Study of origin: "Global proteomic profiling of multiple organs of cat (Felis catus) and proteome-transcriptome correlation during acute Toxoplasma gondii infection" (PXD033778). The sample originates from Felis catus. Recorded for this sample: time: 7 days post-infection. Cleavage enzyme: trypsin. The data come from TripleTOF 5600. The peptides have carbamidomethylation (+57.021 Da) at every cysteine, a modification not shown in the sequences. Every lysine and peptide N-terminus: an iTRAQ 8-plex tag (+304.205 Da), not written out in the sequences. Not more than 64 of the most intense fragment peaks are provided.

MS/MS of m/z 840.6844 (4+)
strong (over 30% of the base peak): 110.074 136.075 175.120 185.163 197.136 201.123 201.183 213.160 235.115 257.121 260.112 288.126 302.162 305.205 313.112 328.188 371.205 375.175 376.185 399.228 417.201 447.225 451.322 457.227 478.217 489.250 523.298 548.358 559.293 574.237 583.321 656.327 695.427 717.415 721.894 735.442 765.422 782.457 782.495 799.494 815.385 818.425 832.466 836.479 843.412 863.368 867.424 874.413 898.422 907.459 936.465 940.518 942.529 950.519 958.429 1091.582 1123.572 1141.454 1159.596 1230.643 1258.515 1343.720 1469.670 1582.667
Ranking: {"FEALAAHDALVELSGAMNTTACSLMK": "high"}
Formula: C131[13C]14H239N37[15N]2O45S3 | Theoretical neutral mass: 3358.7185 Da | Source protein: Fumarate hydratase, mitochondrial (FH, A0ABI7WHS5) | Position in protein: 334-359 | Protein's organism: Felis catus | Observed mass: 3358.708 Da
Assignments:
immonium H: 110.074
y1: 451.322
y9-H2O++: 656.327
b11++: 721.894
y20+++: 818.425
b5: 836.479
b16++: 950.519
b19++: 1123.572
b8: 1159.596
b9: 1230.643
b10: 1343.720